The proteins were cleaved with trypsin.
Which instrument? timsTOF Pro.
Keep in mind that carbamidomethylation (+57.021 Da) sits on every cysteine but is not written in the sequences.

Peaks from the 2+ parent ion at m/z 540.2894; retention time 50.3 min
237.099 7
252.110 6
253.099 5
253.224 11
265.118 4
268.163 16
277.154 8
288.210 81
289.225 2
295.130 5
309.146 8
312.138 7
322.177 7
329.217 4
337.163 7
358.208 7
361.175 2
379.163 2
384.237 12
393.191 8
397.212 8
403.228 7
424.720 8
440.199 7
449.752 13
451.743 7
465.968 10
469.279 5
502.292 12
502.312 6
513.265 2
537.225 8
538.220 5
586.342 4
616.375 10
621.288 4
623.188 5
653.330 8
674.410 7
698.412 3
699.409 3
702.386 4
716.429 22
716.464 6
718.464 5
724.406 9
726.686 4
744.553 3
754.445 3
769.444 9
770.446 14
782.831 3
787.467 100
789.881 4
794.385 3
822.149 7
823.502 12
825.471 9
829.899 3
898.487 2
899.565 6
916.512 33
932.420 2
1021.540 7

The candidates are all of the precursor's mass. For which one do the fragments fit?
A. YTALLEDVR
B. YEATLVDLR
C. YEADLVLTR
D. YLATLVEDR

B
Matched b and y ion counts: 2 for A, 5 for B, 3 for C and 2 for D.

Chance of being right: 98%
Annotation: 787.467 [y7], 916.512 [y8], 716.429 [y6], 770.446 [y7-NH3], 449.752 [y8-H2O++], 502.292 [y4], 769.444 [y7-H2O], 403.228 [y3], 265.118 [a2], 699.409 [y6-NH3], 698.412 [y6-H2O], 898.487 [y8-H2O]